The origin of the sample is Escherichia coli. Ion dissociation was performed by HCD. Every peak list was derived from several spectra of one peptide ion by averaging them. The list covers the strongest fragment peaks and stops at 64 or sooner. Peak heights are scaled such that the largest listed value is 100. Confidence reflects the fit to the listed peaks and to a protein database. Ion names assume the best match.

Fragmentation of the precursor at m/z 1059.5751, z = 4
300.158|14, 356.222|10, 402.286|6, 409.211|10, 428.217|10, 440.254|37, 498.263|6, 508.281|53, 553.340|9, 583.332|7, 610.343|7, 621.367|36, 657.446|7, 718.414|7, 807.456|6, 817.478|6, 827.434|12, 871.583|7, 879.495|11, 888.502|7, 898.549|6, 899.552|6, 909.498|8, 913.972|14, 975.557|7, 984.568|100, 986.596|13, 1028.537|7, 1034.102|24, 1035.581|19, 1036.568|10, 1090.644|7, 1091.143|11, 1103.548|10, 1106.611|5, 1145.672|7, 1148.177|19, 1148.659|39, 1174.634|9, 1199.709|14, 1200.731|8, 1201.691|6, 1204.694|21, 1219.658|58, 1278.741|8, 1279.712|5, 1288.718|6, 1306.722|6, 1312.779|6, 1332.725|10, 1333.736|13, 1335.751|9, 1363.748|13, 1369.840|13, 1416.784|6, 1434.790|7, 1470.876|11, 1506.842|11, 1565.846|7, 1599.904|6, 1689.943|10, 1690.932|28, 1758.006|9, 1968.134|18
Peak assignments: y_3 = 402.286, y_6 = 657.446, y_8 = 871.583, y_9 = 986.596, y_11 = 1199.709, y_12 = 1312.779, y_13 = 1369.840, y_14 = 1470.876, y_15 = 1599.904, y_17 = 1758.006, y_17++ = 879.495, y_19 = 1968.134, y_19++ = 984.568, y_20++ = 1034.102, y_21++ = 1090.644, y_22++ = 1148.177, y_23++ = 1204.694, y_25++ = 1335.751, b_3 = 300.158, b_8 = 888.502, b_9 = 1035.581, b_10 = 1148.659, b_11++ = 610.343, b_12 = 1306.722, b_13 = 1434.790, b_14 = 1565.846, b_18++ = 1028.537, b_38+++ = 1363.748, y_19-H2O++ = 975.557, b_11-H2O = 1201.691, b_12-H2O = 1288.718, b_13-H2O = 1416.784, b_21-NH3++ = 1174.634, a_12 = 1278.741, internal-PISAE = 498.263, b_9 isotope = 1036.568, y_21++ isotope = 1091.143, y_11 isotope = 1200.731
Candidate: ADLLPHLQFLASQMN[Deamidated]FLDIVPISAETGLNVDTIAAIVRK
Estimated confidence: 0.99
Mods: deamidation on N15
Formula: C192H312N48O57S
Share of listed intensity explained: 56%
From protein: GTPase Era (era, P06616)
Taxon: Escherichia coli